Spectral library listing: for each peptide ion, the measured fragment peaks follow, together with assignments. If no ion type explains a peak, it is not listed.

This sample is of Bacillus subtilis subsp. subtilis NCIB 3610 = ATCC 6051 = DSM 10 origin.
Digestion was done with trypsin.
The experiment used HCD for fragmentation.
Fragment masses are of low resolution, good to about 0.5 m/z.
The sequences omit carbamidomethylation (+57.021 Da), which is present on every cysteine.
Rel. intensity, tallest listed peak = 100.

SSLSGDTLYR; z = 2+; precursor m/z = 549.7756
270.2 27 b3-H2O
288.2 9 b3
338.1 6 y2
357.1 4 b4-H2O
375.1 9 b4
451.1 6 y3
529.2 4 b6-H2O
540.8 13 prec-H2O++
552.2 29 y4
553.3 6 y4 isotope
667.2 9 y5
668.4 4 y5 isotope
724.3 51 y6
725.3 9 y6 isotope
811.4 100 y7
812.4 25 y7 isotope
How sure: 99%

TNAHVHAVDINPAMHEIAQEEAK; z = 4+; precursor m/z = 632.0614
216.2 41 b2
218.2 45 y2
259.1 13 a3
269.1 12 b3-H2O
330.8 80 b6++
347.2 15 y3
366.2 38 b7++
424.2 30 b4
473.5 100 b9++
476.2 17 y4
495.3 10 a5
523.3 27 b5
528.0 48 y9++ or y14+++
587.0 66 b11++
604.2 14 y5
635.4 15 b12++
671.0 11 b13++
675.3 40 y6
676.2 11 y6 isotope
677.6 98 y12++
731.3 25 b7
734.8 41 y13++
788.4 34 y7
789.4 21 y7 isotope
791.1 21 y14++
848.5 22 y15++
917.4 38 y8
918.4 23 y8 isotope
945.4 21 b9
1185.5 16 y10
1186.5 12 y10 isotope
How sure: 99%